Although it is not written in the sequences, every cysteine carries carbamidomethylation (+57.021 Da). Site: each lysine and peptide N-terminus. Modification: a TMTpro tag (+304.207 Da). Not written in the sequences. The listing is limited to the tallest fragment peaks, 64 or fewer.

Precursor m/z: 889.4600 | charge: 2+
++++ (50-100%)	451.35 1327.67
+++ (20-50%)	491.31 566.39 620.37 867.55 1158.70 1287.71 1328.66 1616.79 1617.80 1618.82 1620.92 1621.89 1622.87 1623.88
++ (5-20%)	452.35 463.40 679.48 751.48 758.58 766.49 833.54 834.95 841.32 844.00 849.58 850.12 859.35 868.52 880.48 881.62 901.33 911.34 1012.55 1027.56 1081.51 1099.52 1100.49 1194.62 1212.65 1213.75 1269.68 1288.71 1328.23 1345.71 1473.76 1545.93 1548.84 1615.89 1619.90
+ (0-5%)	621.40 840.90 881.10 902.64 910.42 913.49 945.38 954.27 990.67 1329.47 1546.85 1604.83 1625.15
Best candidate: WEMCTSIDK
Confidence: firm
Monoisotopic mass: 1776.9036 Da
Mass error: +1.1 ppm
Intensity explained: 54%
Bonds covered: 8 of 8
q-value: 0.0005
Residues whose order the peaks leave open: none
Matched peaks:
mz,ion
1327.67,b8
451.35,y1
1287.71,y8
566.39,y2
1158.70,y7
620.37,b2
867.55,y5
491.31,b1
1027.56,y6
751.48,b3
880.48,prec-H2O^2
1194.62,b7-H2O
766.49,y4
1012.55,b5
1099.52,b6
1212.65,b7
679.48,y3
452.35,y1 isotope
868.52,y5 isotope
911.34,b4
1100.49,b6 isotope
1288.71,y8 isotope
1213.75,b7 isotope
463.40,a1
1269.68,y8-H2O
849.58,y5-H2O
1081.51,b6-H2O
621.40,b2 isotope

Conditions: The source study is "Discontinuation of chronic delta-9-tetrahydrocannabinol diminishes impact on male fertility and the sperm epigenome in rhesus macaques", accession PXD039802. The sample is from Macaca mulatta. Recorded for this sample: run type: fraction series; material: seminal fluid; mixed conditions: pre-THC, moderate THC, heavy THC and post-discontinuation samples plus pooled reference. Proteins were digested with trypsin. Spectra were acquired on Orbitrap Fusion. Fragment tolerance: 0.5 m/z.